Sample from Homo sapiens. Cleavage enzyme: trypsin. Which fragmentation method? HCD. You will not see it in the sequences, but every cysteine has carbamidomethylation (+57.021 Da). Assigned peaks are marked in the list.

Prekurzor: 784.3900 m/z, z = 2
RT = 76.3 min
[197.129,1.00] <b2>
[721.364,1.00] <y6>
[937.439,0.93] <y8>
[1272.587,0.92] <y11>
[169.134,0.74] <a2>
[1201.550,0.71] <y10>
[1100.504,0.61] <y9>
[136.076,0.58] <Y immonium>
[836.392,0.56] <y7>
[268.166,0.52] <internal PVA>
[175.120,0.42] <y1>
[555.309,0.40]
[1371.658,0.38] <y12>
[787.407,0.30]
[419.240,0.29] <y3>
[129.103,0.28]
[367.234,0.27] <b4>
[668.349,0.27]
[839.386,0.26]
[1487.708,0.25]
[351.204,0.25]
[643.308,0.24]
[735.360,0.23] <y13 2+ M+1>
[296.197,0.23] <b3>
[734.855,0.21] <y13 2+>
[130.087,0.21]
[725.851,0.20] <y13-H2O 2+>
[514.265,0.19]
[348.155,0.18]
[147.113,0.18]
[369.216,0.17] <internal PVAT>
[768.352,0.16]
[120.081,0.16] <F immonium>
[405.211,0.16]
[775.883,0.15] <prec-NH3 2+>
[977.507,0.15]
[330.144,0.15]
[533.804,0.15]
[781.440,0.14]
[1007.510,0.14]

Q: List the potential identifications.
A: {"VPVATYTN(+0.98)SSQPFR": "confident, 99%"}

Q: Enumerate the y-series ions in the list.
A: y1, y3, y6, y7, y8, y9, y10, y11, y12 and y13.

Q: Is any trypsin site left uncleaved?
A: None were missed.

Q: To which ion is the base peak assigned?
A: The signal at m/z 197.129 corresponds to b2, namely the first 2 residues (VP), charge 1+.